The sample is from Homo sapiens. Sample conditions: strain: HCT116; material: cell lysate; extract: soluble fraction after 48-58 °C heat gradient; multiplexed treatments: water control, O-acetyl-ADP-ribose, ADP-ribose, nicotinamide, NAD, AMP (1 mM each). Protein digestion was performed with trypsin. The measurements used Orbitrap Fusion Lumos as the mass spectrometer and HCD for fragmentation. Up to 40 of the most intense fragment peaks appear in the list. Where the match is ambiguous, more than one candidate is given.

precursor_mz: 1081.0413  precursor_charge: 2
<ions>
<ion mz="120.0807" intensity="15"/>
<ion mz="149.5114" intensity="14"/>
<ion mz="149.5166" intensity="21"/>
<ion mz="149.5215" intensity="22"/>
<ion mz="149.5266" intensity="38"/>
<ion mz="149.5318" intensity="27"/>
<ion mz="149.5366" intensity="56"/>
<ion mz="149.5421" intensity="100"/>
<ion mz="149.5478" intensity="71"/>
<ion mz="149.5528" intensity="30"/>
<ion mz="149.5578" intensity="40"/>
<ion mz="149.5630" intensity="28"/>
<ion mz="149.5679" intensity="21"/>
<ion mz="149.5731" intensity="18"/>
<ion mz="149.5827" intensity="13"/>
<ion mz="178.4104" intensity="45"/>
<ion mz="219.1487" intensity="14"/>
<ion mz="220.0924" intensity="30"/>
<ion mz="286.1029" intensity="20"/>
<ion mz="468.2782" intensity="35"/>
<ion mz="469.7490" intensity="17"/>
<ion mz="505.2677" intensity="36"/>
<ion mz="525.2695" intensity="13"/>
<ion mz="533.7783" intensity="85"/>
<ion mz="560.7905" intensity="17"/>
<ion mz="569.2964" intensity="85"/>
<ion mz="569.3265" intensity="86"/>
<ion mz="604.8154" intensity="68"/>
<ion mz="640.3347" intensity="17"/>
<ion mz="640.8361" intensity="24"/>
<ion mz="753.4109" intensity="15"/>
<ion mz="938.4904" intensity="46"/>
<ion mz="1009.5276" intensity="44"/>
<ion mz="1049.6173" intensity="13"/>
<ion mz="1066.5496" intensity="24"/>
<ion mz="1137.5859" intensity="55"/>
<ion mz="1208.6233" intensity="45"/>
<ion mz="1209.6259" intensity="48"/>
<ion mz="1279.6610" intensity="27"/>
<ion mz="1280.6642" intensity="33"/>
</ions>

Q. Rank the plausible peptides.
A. [TMTpro]-YTPSGQAGAAASESLFVSN
Certainty: almost certain, 99%

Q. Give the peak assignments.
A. b2 at 569.3265 | b9 at 1137.5859 | b10 isotope at 1209.6259 | b6 at 938.4904 | b10 at 1208.6233 | b7 at 1009.5276 | b1 at 468.2782 | b11 isotope at 1280.6642 | y2 at 220.0924 | b11 at 1279.6610 | b8 at 1066.5496 | b4 at 753.4109 | immonium F at 120.0807

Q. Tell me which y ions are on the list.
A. y2.

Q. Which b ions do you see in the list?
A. b1, b2, b4, b6, b7, b8, b9, b10 and b11.